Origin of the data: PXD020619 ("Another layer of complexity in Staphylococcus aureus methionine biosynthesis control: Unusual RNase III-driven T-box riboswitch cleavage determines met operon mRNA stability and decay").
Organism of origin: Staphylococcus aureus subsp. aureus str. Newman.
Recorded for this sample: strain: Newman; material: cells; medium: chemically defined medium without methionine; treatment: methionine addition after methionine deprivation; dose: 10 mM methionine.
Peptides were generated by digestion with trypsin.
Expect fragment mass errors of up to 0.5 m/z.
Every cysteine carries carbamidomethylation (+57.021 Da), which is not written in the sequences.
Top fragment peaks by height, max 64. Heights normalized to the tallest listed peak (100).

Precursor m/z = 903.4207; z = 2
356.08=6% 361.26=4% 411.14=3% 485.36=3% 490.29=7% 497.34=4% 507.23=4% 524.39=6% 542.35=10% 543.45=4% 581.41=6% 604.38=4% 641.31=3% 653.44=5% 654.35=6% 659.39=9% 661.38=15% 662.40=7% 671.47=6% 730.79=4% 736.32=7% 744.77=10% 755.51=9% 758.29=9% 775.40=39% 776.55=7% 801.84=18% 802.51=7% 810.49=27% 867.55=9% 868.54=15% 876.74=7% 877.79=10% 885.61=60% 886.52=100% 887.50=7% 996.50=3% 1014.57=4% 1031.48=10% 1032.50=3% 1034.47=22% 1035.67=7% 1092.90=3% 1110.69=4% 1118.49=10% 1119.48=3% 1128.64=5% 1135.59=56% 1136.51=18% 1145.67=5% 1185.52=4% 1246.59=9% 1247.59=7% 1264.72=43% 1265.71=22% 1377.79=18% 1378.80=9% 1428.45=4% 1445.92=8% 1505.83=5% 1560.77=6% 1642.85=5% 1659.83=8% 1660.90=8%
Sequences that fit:
* SVNQLETMQNGNEDVK [0.99]
Modified residues: none | Formula: C72H120N22O30S | Calculated monoisotopic mass: 1804.8261 Da | Explained intensity: 79% | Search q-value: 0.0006 | Source protein: ATP-dependent helicase/nuclease subunit A (addA, A6QFH8) | Residues: 962-977 | Precursor neutral mass: 1804.827 Da
Fragment ions: [(361.26, "y3"), (411.14, "b4-H2O"), (490.29, "y4"), (524.39, "b5-H2O"), (542.35, "b5"), (543.45, "b5 13C"), (604.38, "y5"), (653.44, "b6-H2O"), (654.35, "b6-NH3"), (661.38, "y6"), (662.40, "y6 13C"), (671.47, "b6"), (755.51, "b7-NH3"), (758.29, "y7-NH3"), (775.40, "y7"), (776.55, "y7 13C"), (810.49, "y14++"), (885.61, "b8-H2O"), (886.52, "b8-NH3 or y8-NH3"), (1014.57, "b9-NH3"), (1031.48, "b9"), (1032.50, "b9 13C"), (1034.47, "y9"), (1035.67, "y9 13C"), (1118.49, "y10-NH3"), (1119.48, "y10-NH3 13C"), (1128.64, "b10-NH3"), (1135.59, "y10"), (1136.51, "y10 13C"), (1145.67, "b10"), (1185.52, "b11-NH3"), (1246.59, "y11-H2O"), (1264.72, "y11"), (1265.71, "y11 13C"), (1377.79, "y12"), (1378.80, "y12 13C"), (1505.83, "y13"), (1560.77, "b14"), (1642.85, "b15-NH3"), (1659.83, "b15"), (1660.90, "b15 13C")]